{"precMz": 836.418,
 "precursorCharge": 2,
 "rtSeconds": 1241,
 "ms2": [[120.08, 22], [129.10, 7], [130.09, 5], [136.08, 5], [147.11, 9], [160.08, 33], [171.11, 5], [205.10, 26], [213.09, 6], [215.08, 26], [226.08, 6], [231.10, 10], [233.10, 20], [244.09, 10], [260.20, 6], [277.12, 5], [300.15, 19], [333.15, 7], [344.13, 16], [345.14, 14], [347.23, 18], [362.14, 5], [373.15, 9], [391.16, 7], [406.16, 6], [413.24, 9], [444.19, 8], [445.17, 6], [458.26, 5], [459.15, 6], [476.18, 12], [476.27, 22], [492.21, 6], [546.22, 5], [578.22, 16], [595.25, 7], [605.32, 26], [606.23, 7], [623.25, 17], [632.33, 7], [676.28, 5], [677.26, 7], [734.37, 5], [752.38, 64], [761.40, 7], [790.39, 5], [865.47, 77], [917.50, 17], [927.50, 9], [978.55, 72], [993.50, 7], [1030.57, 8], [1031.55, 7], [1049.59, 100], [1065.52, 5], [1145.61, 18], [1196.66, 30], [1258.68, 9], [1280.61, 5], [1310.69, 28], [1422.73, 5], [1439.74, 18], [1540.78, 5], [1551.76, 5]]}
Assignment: MTENFALLFEESLK
Assignment confidence: 99%
Theoretical neutral mass: 1670.8226 Da
Fragment assignments:
120.08 → imm F
129.10 → y1-18
130.09 → y1-17
147.11 → y1
205.10 → a2
213.09 → int(TE-18)
215.08 → b2-18
226.08 → int(EN-18)
231.10 → int(TE)
233.10 → b2
244.09 → int(EN)
260.20 → y2
277.12 → int(FE)
333.15 → int(NFA)
344.13 → b3-18
345.14 → int(TEN)
347.23 → y3
362.14 → b3
373.15 → int(ENF-18)
391.16 → int(ENF)
406.16 → int(FEE)
458.26 → y4-18
459.15 → b4-17
476.18 → b4
476.27 → y4
492.21 → int(TENF)
595.25 → a5
605.32 → y5
606.23 → b5-17
623.25 → b5
676.28 → b6-18
677.26 → b6-17
734.37 → y6-18
752.38 → y6
865.47 → y7
978.55 → y8
1049.59 → y9
1196.66 → y10
1310.69 → y11
1422.73 → y12-17
1439.74 → y12
1540.78 → y13

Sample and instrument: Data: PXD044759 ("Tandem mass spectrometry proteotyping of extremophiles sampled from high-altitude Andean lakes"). Sample details: organism: unclassified Chromatiaceae bacterium; strain: isolate SS13; material: cells. Digestion was done with trypsin. Measurements were performed with Q Exactive HF as the instrument.